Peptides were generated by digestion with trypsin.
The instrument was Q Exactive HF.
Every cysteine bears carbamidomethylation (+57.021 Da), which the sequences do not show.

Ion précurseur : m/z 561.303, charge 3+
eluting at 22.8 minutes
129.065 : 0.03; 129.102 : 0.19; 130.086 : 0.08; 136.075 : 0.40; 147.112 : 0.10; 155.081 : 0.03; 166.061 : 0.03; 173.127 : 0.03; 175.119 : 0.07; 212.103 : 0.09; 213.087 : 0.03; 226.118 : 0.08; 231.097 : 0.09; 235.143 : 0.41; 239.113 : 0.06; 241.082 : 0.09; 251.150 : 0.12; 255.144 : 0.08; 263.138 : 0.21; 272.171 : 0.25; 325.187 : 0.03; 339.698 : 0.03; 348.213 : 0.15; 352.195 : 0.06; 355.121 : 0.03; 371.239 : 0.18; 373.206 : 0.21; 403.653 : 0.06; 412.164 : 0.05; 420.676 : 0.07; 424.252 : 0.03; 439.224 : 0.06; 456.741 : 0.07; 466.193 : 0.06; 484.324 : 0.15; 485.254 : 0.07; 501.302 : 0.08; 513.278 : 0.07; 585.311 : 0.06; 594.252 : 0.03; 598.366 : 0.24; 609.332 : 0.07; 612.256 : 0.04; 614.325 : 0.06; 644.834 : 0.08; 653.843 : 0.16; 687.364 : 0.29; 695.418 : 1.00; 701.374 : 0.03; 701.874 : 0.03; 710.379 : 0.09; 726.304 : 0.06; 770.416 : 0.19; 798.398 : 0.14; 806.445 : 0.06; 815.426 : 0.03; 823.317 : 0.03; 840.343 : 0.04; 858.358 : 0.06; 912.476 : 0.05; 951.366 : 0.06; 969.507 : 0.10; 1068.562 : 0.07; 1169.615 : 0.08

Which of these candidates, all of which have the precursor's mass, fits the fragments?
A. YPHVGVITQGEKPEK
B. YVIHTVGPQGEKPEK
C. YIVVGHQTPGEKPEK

Pick B, YVIHTVGPQGEKPEK. Matches (b and y ions) = 6 for A, 19 for B and 6 for C.

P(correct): 99%
Labelled peaks: 235.143 is a2; 136.075 is imm(Y); 687.364 is y6; 373.206 is y3; 263.138 is b2; 770.416 is b7; 129.102 is y1-H2O; 653.843 is y12++; 798.398 is y7-NH3; 251.150 is y4++; 969.507 is y9; 147.112 is y1; 710.379 is y13++; 644.834 is y12-H2O++; 501.302 is y4; 130.086 is y1-NH3; 226.118 is internal-PQ; 1169.615 is y11; 485.254 is y9++; 513.278 is b4; 1068.562 is y10; 456.741 is y8++; 614.325 is b5; 585.311 is y11++; 239.113 is internal-HT; 352.195 is internal-IHT; 912.476 is y8; 815.426 is y7; 701.874 is y13-NH3++; 155.081 is internal-GP; 701.374 is y13-H2O++